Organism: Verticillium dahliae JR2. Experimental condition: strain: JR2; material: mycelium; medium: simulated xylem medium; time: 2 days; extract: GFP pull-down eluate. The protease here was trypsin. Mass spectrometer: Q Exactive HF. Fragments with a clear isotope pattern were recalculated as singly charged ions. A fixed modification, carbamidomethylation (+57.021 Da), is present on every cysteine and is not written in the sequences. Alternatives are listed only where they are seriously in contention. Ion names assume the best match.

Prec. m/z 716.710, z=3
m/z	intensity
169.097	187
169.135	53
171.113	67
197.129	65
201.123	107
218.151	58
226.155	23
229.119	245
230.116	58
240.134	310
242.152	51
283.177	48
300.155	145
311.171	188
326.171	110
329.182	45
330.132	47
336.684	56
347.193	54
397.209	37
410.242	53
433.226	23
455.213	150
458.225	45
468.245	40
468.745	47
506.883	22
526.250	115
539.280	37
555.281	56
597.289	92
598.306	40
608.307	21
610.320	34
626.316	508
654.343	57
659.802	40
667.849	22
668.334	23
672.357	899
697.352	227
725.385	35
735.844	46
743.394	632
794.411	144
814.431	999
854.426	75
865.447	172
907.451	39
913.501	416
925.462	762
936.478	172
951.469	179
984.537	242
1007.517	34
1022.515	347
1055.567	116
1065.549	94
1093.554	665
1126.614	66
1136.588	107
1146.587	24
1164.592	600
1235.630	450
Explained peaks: 169.097 is int. AP; 169.135 is int. PV-CO; 171.113 is int. AV; 197.129 is int. PV; 201.123 is a2; 218.151 is y2; 226.155 is int. PK; 229.119 is b2; 240.134 is int. AAP; 242.152 is int. AAV; 300.155 is b3; 311.171 is int. AAPA; 326.171 is int. PVE; 329.182 is y3-H2O; 330.132 is int. EEA; 336.684 is y6^2; 347.193 is y3; 397.209 is b4; 410.242 is int. PAAAV; 455.213 is int. PVEE; 458.225 is y4-H2O; 526.250 is int. PVEEA; 555.281 is int. PKEEA; 626.316 is int. PKEEAA; 654.343 is b6; 667.849 is b14^2; 672.357 is y6; 725.385 is y7-H2O; 743.394 is y7; 814.431 is y8; 854.426 is b8; 907.451 is b9-H2O; 913.501 is y9; 925.462 is b9; 984.537 is y10; 1022.515 is b10; 1055.567 is y11; 1093.554 is b11; 1126.614 is y12; 1146.587 is b12-H2O; 1164.592 is b12; 1235.630 is b13
Putative peptide: VEAPKEEAAPAAAVAAPVEEAK (firm)
PTMs: none
Elemental formula: C94H154N24O33
Calculated monoisotopic mass: 2147.1110 Da
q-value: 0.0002
Measured neutral mass: 2147.108 Da
Specificity: one end was not made by the enzyme
Order not fixed by the main ion series: V1-E2, K5-E6, E7-A8, P17-E19, A21-K22